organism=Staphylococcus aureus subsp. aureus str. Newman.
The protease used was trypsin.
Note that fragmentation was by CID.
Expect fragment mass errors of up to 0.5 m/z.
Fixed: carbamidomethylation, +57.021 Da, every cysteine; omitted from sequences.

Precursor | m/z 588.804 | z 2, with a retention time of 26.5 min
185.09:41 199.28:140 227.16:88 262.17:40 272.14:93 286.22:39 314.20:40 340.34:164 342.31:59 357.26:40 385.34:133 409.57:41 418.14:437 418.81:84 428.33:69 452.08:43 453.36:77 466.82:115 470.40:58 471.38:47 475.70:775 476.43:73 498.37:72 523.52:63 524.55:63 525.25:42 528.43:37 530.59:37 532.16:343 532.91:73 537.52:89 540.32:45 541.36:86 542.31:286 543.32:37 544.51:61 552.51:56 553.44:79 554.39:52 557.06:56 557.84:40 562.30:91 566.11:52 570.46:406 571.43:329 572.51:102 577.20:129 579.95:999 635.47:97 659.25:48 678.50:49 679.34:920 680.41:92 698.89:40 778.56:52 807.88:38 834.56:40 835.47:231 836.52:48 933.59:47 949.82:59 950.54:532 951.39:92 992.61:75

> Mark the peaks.
185.09 (y1 +R[+10.0083]), 428.33 (y3 +NE), 542.31 (y4 +N), 679.34 (y5 +H), 340.34 (y5++), 778.56 (y6 +V), 835.47 (y7 +G), 418.14 (y7++), 950.54 (y8 +D), 475.70 (y8++), 532.16 (y9++ +I), 227.16 (b2 +II), 342.31 (b3 +D), 498.37 (b5 +GV), 635.47 (b6 +H), 992.61 (b9 +NNE), 525.25 (y4-NH3), 466.82 (y8-H2O++), 199.28 (a2), 579.95 (prec-H2O++), 543.32 (y4 isotope), 680.41 (y5 isotope), 836.52 (y7 isotope), 951.39 (y8 isotope)

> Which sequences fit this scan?
IIDGVHNNER[+10.0083]
Conf.: 99%

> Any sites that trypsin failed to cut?
No missed sites.

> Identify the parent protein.
Probable endonuclease 4 (nfo, A6QHA0), residues 163 to 172.

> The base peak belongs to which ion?
Peak at m/z 579.95, assigned prec-H2O++: the whole peptide after loss of water.

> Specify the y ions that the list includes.
y1, y3, y4, y5, y6, y7, y8 and y9.